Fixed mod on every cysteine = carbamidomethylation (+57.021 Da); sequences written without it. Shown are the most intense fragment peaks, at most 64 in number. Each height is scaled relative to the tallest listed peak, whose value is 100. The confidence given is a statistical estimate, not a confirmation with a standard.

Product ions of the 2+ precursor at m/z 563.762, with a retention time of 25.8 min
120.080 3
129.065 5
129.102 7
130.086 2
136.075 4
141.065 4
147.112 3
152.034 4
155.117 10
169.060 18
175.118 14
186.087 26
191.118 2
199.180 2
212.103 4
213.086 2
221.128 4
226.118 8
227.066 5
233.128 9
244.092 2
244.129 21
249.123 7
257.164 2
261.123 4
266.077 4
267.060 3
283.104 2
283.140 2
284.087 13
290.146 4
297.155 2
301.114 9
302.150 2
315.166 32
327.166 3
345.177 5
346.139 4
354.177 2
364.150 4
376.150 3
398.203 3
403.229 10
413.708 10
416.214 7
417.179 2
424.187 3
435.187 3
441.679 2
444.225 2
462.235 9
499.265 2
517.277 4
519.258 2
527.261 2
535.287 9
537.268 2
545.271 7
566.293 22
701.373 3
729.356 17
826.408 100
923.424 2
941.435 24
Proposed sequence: GQDPYYIDR (very strong, 99%)
PTMs: none
Elemental formula: C50H71N13O17
Theoretical neutral mass: 1125.5091 Da
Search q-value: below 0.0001
From protein: YD repeat protein (Fjoh_2667, A5FDH9)
Organism: Flavobacterium johnsoniae
Residues the ladder does not order: G1-Q2
Explained peaks: [(136.075, "Y immonium"), (169.060, "b2-NH3+"), (175.118, "y1+"), (186.087, "b2+"), (213.086, "int(DP)"), (233.128, "int(PY-CO)"), (244.092, "int(QD)"), (261.123, "int(PY)"), (283.104, "b3-H2O+"), (284.087, "b3-NH3+"), (290.146, "y2+"), (301.114, "b3+"), (376.150, "int(DPY)"), (403.229, "y3+"), (413.708, "y6++"), (424.187, "int(PYY)"), (537.268, "int(PYYI)"), (566.293, "y4+"), (729.356, "y5+"), (826.408, "y6+"), (923.424, "y7-H2O+"), (941.435, "y7+")]

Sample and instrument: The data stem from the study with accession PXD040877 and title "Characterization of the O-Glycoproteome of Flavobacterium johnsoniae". The sample was obtained from Flavobacterium johnsoniae UW101. Recorded for this sample: strain: UW101; extract: SDS-PAGE gel bands, trypsin digest. Peptides were produced with trypsin as the protease. Instrument: Orbitrap Fusion Lumos.